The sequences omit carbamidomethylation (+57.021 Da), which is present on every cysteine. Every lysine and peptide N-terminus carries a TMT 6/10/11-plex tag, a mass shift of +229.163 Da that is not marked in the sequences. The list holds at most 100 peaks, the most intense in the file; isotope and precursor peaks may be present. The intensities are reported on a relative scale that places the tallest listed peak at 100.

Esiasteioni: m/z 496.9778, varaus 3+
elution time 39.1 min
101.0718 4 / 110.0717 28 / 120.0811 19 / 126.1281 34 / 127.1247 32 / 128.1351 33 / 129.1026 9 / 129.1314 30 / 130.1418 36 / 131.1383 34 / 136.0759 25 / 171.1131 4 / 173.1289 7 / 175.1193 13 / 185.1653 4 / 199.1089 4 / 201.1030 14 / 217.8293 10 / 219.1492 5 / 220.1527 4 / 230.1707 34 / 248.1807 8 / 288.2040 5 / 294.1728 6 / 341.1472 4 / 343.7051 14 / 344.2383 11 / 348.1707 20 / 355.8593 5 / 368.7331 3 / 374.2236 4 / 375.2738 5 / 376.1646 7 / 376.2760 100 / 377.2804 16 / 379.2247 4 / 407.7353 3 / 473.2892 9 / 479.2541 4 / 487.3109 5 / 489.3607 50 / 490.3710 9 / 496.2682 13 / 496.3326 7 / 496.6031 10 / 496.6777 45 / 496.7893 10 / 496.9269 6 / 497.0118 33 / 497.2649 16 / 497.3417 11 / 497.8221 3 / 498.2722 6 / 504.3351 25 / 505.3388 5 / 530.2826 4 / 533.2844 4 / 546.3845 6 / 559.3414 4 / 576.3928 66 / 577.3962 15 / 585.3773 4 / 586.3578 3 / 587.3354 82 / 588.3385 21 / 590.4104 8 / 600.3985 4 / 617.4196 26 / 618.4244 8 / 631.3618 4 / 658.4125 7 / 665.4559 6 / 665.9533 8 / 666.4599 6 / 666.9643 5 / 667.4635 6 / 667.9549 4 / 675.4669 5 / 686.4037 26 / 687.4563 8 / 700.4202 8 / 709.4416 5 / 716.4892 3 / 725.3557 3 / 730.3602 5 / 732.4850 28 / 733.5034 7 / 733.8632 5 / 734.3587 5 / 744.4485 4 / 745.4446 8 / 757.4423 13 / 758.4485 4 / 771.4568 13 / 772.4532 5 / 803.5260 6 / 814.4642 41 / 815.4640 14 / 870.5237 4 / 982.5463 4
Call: VSGNLATIQK
Confidence: confident
Other contenders: -
Molecular formula: C60[13C]8H119N15[15N]2O19
Error: +2.6 ppm
Share of listed intensity explained: 41%
Backbone bonds with an ion: 7 of 9
Observed mass: 1487.912 Da
Order not fixed by the main ion series: V1-G3
Peak annotations: 376.2760 y1+ | 587.3354 b4+ | 130.1418 tag reporter | 131.1383 tag reporter | 126.1281 tag reporter | 230.1707 cleaved tag | 128.1351 tag reporter | 127.1247 tag reporter | 129.1314 tag reporter | 617.4196 y3+ | 504.3351 y2+ | 588.3385 b4+ 13C | 377.2804 y1+ 13C | 771.4568 b6+ | 473.2892 b3+ | 618.4244 y3+ 13C | 700.4202 b5+ | 487.3109 y2-NH3+ | 772.4532 b6+ 13C | 505.3388 y2+ 13C | 559.3414 a4+ | 600.3985 y3-NH3+ | 101.0718 Imm-Q

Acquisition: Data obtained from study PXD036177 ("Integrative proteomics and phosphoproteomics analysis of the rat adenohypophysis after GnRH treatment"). The sample material stems from Rattus norvegicus. Conditions of this sample: material: adenohypophysis; multiplexed conditions: negative control and GnRH (gonadorelin) treated. Protease: trypsin. Fragment spectra were generated by HCD and measured on Q Exactive HF.